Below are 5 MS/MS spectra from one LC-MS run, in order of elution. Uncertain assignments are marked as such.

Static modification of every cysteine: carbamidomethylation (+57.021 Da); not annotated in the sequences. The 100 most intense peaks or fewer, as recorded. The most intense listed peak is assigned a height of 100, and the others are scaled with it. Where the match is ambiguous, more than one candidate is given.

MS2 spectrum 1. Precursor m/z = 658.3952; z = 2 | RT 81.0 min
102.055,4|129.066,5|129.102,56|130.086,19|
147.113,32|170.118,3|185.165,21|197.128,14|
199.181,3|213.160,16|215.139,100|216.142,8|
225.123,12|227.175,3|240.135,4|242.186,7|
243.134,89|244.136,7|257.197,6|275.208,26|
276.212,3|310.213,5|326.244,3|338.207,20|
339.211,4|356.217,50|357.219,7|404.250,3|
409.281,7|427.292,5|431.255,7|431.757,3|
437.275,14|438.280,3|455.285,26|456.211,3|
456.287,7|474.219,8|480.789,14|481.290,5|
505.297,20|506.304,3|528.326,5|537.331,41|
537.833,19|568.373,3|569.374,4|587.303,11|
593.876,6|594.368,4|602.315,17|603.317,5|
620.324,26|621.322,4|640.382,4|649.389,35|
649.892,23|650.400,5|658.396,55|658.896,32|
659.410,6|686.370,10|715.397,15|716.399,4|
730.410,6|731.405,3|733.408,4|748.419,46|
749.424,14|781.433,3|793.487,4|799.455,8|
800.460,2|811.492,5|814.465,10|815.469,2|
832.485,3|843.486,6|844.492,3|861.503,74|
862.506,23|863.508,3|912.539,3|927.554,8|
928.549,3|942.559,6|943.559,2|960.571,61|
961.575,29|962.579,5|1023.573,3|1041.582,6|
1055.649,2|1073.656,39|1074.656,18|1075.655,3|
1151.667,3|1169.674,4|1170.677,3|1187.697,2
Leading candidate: EIIVIKDTEKK [high]
Modified residues: none
Error: -0.0 ppm
Explained peaks: 147.113 (y1), 275.208 (y2), 404.250 (y3), 505.297 (y4), 620.324 (y5), 748.419 (y6), 861.503 (y7), 431.255 (y7 2+), 960.571 (y8), 480.789 (y8 2+), 1073.656 (y9), 537.331 (y9 2+), 593.876 (y10 2+), 243.134 (b2), 356.217 (b3), 455.285 (b4), 568.373 (b5), 811.492 (b7), 912.539 (b8), 1041.582 (b9), 1169.674 (b10), 129.102 (y1-H2O), 130.086 (y1-NH3), 257.197 (y2-H2O), 602.315 (y5-H2O), 730.410 (y6-H2O), 843.486 (y7-H2O), 942.559 (y8-H2O), 1055.649 (y9-H2O), 528.326 (y9-H2O 2+), 225.123 (b2-H2O), 338.207 (b3-H2O), 437.275 (b4-H2O), 793.487 (b7-H2O), 1023.573 (b9-H2O), 1151.667 (b10-H2O), 102.055 (a1), 215.139 (a2), 427.292 (a4), 649.389 (p-H2O 2+), 658.396 (p 2+), 185.165 (int(IV-CO)), 199.181 (int(II-CO)), 213.160 (int(IV)), 227.175 (int(II)), 242.186 (int(IK)), 326.244 (int(IIV)), 474.219 (int(KDTE)), 216.142 (a2 isotope), 244.136 (b2 isotope), 276.212 (y2 isotope), 339.211 (b3-H2O isotope), 357.219 (b3 isotope), 431.757 (y7 2+ isotope), 438.280 (b4-H2O isotope), 456.287 (b4 isotope), 481.290 (y8 2+ isotope), 506.304 (y4 isotope), 537.833 (y9 2+ isotope), 603.317 (y5-H2O isotope), 621.322 (y5 isotope), 649.892 (p-H2O 2+ isotope), 650.400 (p-H2O 2+ 2nd isotope), 658.896 (p 2+ isotope), 749.424 (y6 isotope), 844.492 (y7-H2O isotope), 862.506 (y7 isotope), 863.508 (y7 2nd isotope), 943.559 (y8-H2O isotope), 961.575 (y8 isotope), 962.579 (y8 2nd isotope), 1074.656 (y9 isotope), 1075.655 (y9 2nd isotope), 1170.677 (b10 isotope)

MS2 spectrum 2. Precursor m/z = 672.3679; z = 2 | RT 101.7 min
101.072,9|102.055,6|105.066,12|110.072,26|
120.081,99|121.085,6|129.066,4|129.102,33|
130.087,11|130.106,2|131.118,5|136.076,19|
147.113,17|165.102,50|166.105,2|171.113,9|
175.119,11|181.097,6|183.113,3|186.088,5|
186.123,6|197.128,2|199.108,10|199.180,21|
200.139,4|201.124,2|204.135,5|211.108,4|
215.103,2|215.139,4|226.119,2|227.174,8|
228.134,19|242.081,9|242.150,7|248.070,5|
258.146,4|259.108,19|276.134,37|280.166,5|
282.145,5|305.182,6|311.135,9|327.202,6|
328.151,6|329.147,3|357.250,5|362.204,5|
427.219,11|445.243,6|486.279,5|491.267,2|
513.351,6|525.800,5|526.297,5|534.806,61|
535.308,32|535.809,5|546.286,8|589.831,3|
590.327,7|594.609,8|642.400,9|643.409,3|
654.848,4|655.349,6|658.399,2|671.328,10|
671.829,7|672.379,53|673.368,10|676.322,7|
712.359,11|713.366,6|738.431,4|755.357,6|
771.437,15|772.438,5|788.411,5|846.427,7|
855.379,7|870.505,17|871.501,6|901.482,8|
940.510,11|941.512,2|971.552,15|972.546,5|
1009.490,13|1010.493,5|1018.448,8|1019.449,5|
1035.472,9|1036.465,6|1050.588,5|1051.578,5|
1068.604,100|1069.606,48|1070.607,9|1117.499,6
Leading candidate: FQPTVEERPLK [high]
Modified residues: none
Error: -2.4 ppm
Explained peaks: 147.113 (y1), 357.250 (y3), 513.351 (y4), 642.400 (y5), 771.437 (y6), 870.505 (y7), 971.552 (y8), 486.279 (y8 2+), 1068.604 (y9), 534.806 (y9 2+), 276.134 (b2), 129.102 (y1-H2O), 130.087 (y1-NH3), 1050.588 (y9-H2O), 1051.578 (y9-NH3), 525.800 (y9-H2O 2+), 589.831 (y10-H2O 2+), 590.327 (y10-NH3 2+), 259.108 (b2-NH3), 171.113 (int(PT-CO)), 181.097 (int(PT-H2O)), 183.113 (int(TV-H2O)), 199.108 (int(PT)), 201.124 (int(TV)), 226.119 (int(QP)), 427.219 (int(PTVE)), 712.359 (int(PTVEER)), 101.072 (immonium Q), 102.055 (immonium E), 120.081 (immonium F), 121.085 (immonium F isotope), 130.106 (y1-H2O isotope), 535.308 (y9 2+ isotope), 535.809 (y9 2+ 2nd isotope), 643.409 (y5 isotope), 713.366 (int(PTVEER) isotope), 772.438 (y6 isotope), 871.501 (y7 isotope), 1069.606 (y9 isotope), 1070.607 (y9 2nd isotope)

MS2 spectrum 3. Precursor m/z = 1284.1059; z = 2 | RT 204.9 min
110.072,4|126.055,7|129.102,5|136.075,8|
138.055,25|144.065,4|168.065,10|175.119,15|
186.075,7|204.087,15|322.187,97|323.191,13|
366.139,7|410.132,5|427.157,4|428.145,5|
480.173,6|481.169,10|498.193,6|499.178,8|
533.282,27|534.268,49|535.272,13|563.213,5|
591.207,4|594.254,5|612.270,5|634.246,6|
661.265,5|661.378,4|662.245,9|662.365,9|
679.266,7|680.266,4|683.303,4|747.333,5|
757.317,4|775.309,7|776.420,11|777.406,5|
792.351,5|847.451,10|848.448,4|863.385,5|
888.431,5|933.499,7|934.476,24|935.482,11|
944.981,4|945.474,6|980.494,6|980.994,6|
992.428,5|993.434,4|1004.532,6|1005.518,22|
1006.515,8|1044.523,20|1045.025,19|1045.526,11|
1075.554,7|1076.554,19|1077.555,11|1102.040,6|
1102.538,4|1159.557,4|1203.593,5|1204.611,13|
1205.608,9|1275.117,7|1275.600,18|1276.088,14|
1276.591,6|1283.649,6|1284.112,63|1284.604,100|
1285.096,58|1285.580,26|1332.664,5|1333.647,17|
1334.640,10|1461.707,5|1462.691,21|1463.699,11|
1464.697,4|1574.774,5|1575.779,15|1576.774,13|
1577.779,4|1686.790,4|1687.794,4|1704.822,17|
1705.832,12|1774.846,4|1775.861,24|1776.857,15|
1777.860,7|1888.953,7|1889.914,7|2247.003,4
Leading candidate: YSNDGAALAELEEQAASANKPN(+0.98)FR [high]
Modified residues: deamidation on N22
Error: +1.4 ppm
Explained peaks: 175.119 (y1), 322.187 (y2), 534.268 (y4), 662.365 (y5), 776.420 (y6), 847.451 (y7), 934.476 (y8), 1005.518 (y9), 1076.554 (y10), 1204.611 (y11), 1333.647 (y12), 1462.691 (y13), 1575.779 (y14), 1704.822 (y15), 1775.861 (y16), 888.431 (y16 2+), 1888.953 (y17), 944.981 (y17 2+), 980.494 (y18 2+), 1044.523 (y20 2+), 1102.040 (y21 2+), 480.173 (b4), 679.266 (b7), 792.351 (b8), 863.385 (b9), 992.428 (b10), 1686.790 (y15-H2O), 591.207 (b6-NH3), 661.265 (b7-H2O), 662.245 (b7-NH3), 1275.117 (p-H2O 2+), 1275.600 (p-NH3 2+), 1284.112 (p 2+), 136.075 (immonium Y), 323.191 (y2 isotope), 535.272 (y4 isotope), 680.266 (b7 isotope), 848.448 (y7 isotope), 935.482 (y8 isotope), 980.994 (y18 2+ isotope), 993.434 (b10 isotope), 1006.515 (y9 isotope), 1045.025 (y20 2+ isotope), 1045.526 (y20 2+ 2nd isotope), 1077.555 (y10 isotope), 1102.538 (y21 2+ isotope), 1205.608 (y11 isotope), 1284.604 (p 2+ isotope), 1285.096 (p 2+ 2nd isotope), 1334.640 (y12 isotope), 1463.699 (y13 isotope), 1464.697 (y13 2nd isotope), 1576.774 (y14 isotope), 1577.779 (y14 2nd isotope), 1687.794 (y15-H2O isotope), 1705.832 (y15 isotope), 1776.857 (y16 isotope), 1777.860 (y16 2nd isotope)

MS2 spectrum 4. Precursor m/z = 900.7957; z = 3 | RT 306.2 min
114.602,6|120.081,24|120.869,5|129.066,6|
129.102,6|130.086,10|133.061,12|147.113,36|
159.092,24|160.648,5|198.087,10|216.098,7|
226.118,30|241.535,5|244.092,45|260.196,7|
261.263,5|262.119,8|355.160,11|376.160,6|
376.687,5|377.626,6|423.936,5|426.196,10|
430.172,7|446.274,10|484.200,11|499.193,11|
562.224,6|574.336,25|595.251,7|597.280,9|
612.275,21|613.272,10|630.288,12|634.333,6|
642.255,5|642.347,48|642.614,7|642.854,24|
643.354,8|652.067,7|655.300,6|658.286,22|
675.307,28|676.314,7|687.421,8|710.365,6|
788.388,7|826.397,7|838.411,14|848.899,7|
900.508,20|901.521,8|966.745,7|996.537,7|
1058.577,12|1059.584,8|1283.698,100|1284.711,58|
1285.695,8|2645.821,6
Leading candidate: N(+0.98)QWSIIGEFNNLPQEELLQWIK [medium] or NQ(+0.98)WSIIGEFNNLPQEELLQWIK [very low]
The doubt is over which residue is modified.
Explained peaks (top candidate): 147.113 (y1), 260.196 (y2), 446.274 (y3), 574.336 (y4), 687.421 (y5), 1058.577 (y8), 1283.698 (y10), 642.347 (y10 2+), 244.092 (b2), 430.172 (b3), 630.288 (b5), 129.102 (y1-H2O), 130.086 (y1-NH3), 499.193 (b4-H2O), 612.275 (b5-H2O), 216.098 (a2), 226.118 (int(PQ)), 262.119 (int(FN)), 355.160 (int(PQE)), 376.160 (int(FNN)), 484.200 (int(PQEE)), 120.081 (immonium F), 159.092 (immonium W), 642.854 (y10 2+ isotope), 643.354 (y10 2+ 2nd isotope), 1059.584 (y8 isotope), 1284.711 (y10 isotope)

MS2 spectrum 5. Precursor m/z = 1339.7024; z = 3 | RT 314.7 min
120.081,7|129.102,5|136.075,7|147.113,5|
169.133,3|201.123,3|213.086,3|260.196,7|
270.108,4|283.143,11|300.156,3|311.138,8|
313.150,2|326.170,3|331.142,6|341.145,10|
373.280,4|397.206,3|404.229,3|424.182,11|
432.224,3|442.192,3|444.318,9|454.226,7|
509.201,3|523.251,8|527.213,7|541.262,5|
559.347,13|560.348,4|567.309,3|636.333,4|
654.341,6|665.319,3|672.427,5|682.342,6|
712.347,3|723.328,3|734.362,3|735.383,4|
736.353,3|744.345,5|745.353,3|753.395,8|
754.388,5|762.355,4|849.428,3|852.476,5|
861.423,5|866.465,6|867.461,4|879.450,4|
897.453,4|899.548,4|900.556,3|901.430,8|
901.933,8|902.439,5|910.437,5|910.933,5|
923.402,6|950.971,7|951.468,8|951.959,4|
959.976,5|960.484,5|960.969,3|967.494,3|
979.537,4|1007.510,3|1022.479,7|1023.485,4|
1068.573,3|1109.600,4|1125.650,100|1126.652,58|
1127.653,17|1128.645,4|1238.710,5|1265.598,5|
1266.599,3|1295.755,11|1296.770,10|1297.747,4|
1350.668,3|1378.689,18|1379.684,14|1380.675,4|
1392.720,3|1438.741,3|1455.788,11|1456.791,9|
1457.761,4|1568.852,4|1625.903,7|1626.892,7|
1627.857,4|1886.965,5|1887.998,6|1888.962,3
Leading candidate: FYTDPVEAVKDIPDGATVLVGGFGLCGIPENLIDALLK [high]
Modified residues: only the fixed ones
Error: -0.1 ppm
Explained peaks: 147.113 (y1), 260.196 (y2), 373.280 (y3), 444.318 (y4), 559.347 (y5), 672.427 (y6), 899.548 (y8), 1125.650 (y10), 1295.755 (y12), 1455.788 (y13), 1568.852 (y14), 1625.903 (y15), 311.138 (b2), 527.213 (b4), 723.328 (b6), 923.402 (b8), 1022.479 (b9), 1265.598 (b11), 1378.689 (b12), 910.437 (b17 2+), 959.976 (b18 2+), 129.102 (y1-H2O), 1438.741 (y13-NH3), 509.201 (b4-H2O), 901.430 (b17-H2O 2+), 950.971 (b18-H2O 2+), 1007.510 (b19-H2O 2+), 283.143 (a2), 201.123 (int(TV)), 213.086 (int(DP)), 270.108 (int(PDG)), 300.156 (int(VEA)), 326.170 (int(PVE)), 331.142 (int(GLC)), 341.145 (int(PEN)), 397.206 (int(PVEA)), 442.192 (int(PDGAT)), 454.226 (int(IPEN)), 541.262 (int(PDGATV)), 567.309 (int(PENLI)), 682.342 (int(PENLID)), 120.081 (immonium F), 136.075 (immonium Y), 560.348 (y5 isotope), 900.556 (y8 isotope), 901.933 (b17-H2O 2+ isotope), 902.439 (b17-H2O 2+ 2nd isotope), 910.933 (b17 2+ isotope), 951.468 (b18-H2O 2+ isotope), 960.484 (b18 2+ isotope), 1023.485 (b9 isotope), 1126.652 (y10 isotope), 1127.653 (y10 2nd isotope), 1266.599 (b11 isotope), 1296.770 (y12 isotope), 1379.684 (b12 isotope), 1380.675 (b12 2nd isotope), 1456.791 (y13 isotope)

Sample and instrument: Species of origin: Homo sapiens. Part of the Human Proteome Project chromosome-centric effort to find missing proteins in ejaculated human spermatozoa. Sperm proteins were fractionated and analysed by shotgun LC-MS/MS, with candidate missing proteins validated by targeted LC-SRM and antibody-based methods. Sample details: material: ejaculated spermatozoa. Digest: trypsin. Fragmentation was carried out by HCD.